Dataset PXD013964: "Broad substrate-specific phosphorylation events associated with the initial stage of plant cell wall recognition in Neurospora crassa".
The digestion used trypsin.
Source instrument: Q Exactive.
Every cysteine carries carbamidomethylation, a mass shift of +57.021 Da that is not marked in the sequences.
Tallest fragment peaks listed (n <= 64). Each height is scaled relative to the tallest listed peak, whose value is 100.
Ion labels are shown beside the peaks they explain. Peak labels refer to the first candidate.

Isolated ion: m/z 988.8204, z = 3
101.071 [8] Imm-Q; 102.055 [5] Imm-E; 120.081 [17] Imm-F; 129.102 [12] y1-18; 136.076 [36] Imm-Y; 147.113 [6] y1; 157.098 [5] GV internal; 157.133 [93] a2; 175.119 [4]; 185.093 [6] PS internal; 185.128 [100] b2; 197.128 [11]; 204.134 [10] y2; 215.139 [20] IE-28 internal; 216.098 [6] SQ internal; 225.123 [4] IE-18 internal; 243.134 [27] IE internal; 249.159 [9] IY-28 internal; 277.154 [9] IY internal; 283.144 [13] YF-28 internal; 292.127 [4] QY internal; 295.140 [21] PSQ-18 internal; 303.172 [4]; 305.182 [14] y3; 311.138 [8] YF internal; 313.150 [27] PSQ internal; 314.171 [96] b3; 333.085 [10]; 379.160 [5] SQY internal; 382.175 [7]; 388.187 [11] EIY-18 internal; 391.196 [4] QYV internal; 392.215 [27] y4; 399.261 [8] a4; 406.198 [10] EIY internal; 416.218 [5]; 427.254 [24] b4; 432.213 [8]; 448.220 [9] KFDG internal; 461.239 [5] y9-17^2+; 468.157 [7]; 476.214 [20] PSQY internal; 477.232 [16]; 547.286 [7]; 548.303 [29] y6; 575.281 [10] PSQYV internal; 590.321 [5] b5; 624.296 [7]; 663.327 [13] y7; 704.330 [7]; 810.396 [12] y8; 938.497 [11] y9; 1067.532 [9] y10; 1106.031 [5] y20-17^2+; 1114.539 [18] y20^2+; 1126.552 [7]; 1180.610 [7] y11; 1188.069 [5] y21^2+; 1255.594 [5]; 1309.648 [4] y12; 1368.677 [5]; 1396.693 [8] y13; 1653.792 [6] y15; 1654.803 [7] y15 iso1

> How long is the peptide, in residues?
It has 26 residues.

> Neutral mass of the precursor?
The neutral mass is 2963.439 Da, from (m/z − 1.00728) × 3.

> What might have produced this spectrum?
{"AIEIYFPSQYVEQSELEKFDGVSTGK": 0.99}

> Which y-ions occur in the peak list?
y1, y2, y3, y4, y6, y7, y8, y9, y10, y11, y12, y13, y15, y20 and y21.

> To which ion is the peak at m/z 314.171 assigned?
It is b3 at m/z 314.171: the first 3 residues (AIE), charge 1+.

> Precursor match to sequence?
Taking 988.8220 as the calculated m/z, the error equals -1.6 ppm.